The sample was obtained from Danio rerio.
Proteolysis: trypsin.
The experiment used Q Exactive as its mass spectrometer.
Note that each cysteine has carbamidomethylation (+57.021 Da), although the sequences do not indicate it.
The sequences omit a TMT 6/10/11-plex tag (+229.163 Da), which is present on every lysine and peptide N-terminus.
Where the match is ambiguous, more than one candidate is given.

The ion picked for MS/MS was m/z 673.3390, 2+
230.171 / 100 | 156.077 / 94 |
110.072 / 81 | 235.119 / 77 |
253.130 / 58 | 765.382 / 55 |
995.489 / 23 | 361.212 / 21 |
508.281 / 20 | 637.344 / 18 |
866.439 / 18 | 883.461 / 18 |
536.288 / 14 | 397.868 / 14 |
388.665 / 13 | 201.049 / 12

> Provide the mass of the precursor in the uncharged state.
The neutral mass is 1344.663 Da, from (m/z − 1.00728) × 2.

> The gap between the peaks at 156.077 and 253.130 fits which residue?
The spacing of 97.053 matches proline (P), whose residue mass is 97.053.

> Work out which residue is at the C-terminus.
Histidine, written H.

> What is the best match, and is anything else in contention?
* MFQETQVPH: 99%

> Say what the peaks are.
| m/z | ion |
|---|---|
| 156.077 | y1 |
| 253.130 | y2 |
| 361.212 | b1 |
| 508.281 | b2 |
| 765.382 | b4 |
| 235.119 | y2-H2O |
| 110.072 | imm. H |
| 230.171 | whole tag |